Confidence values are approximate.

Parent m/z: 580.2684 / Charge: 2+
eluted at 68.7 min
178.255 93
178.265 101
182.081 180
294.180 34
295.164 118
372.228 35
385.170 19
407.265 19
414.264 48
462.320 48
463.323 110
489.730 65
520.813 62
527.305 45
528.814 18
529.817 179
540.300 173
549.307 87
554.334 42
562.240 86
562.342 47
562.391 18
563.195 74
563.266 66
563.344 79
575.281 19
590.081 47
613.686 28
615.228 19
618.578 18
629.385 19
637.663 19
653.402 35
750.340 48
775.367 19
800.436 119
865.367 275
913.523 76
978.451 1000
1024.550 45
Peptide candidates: {"(ac)-ADGVDHIDIY": 0.90}
Precursor mass error: +2.5 ppm | Share of listed intensity explained: 47% | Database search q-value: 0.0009 | From protein: Cleavage and polyadenylation specificity factor subunit 6 (CPSF6, Q16630) | Species: Homo sapiens
What each peak is: {"y1": 182.081, "y2": 295.164, "b4": 385.170, "b9++": 489.730, "b7": 750.340, "y6": 775.367, "b8": 865.367, "b9": 978.451}

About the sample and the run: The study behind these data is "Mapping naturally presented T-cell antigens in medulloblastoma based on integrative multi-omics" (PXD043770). The sample material stems from Homo sapiens. Experimental condition: material: brain tumor tissue; clinical group: medulloblastoma; extract: HLA class I immunoprecipitation (W6/32). Undigested sample; no protease applied. MS2 spectra: CID, acquired on Orbitrap Fusion Lumos.